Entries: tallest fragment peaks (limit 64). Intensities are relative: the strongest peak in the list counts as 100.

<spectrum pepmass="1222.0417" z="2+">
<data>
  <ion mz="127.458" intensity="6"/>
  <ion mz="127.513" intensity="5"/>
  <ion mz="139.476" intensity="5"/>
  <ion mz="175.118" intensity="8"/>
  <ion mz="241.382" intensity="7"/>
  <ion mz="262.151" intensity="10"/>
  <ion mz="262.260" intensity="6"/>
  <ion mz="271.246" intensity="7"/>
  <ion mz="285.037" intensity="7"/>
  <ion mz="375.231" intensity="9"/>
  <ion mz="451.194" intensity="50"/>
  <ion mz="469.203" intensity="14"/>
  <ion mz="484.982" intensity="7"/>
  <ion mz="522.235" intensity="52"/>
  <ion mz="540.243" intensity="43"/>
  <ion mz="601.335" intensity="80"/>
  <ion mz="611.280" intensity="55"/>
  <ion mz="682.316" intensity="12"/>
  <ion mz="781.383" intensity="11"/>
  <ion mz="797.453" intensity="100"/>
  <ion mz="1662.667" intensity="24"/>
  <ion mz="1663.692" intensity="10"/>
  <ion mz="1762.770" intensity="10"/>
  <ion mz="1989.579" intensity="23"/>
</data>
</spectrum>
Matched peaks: y_1 +R at 175.12, y_2 +S at 262.15, y_3 +I at 375.23, y_5 +PE at 601.34, y_7 +PV at 797.45, b_4 at 469.20, b_5 +A at 540.24, b_6 +A at 611.28, b_7 +A at 682.32, b_8 +V at 781.38, b_4-H2O at 451.19, b_5-H2O at 522.24
Suggested sequence: (-17.03)-QQQTAAAVMDMDEEDPVPEISR
ID confidence: strong
PTMs: cyclisation to pyroglutamate on the N-terminus; Cleavages seen: 10 of 21; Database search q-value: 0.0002; Stretches of unproven order: Q1-T4, M9-D15, P16-V17, P18-E19

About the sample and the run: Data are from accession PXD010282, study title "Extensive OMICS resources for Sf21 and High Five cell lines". Species in the dataset: Spodoptera frugiperda and Trichoplusia ni. Conditions of this sample: strain: High Five; material: cells; extract: tryptic peptides, high pH reversed-phase prefractionated; method: MaxQuant Andromeda peak list, HCD FTMS. The sample was digested using trypsin. Peaks come from MaxQuant's processed lists, in which most multiply charged fragments are given as 1+.